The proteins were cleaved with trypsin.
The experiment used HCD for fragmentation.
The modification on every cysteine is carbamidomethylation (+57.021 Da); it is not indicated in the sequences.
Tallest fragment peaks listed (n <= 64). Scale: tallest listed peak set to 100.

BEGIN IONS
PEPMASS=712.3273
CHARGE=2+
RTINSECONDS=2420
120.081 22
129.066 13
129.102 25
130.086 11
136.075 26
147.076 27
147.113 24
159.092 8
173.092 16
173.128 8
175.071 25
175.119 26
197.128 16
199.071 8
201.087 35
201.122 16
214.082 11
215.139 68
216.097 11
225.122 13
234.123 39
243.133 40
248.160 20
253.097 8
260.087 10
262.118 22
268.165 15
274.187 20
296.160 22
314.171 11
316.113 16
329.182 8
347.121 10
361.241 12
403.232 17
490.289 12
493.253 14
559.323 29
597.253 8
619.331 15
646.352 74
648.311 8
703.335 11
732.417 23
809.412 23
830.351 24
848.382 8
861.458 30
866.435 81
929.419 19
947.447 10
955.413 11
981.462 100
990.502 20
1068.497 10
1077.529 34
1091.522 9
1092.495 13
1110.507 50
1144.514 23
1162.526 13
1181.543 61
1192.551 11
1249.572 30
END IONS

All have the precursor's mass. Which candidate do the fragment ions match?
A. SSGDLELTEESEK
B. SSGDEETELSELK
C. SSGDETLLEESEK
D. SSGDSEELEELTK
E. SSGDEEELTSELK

(D)

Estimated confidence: near certain, 99%
Peak assignments:
1077.529 y9
861.458 y7
1249.572 y11
147.076 a2
129.102 y1-H2O
175.071 b2
147.113 y1
732.417 y6
990.502 y8
248.160 y2
619.331 y5
490.289 y4
361.241 y3
214.082 b3-H2O
1192.551 y10
130.086 y1-NH3
347.121 b4
260.087 SGD internal
Another precursor seems to contribute: ELAEDGYSGVEVR (2+, m/z 712.34): y1 175.119, b2 243.133, y2 274.187, b3 314.171, y3 403.232, y5 559.323, y6 646.352, y7 809.412, y8 866.435, y9 981.462, y10 1110.507, y11 1181.543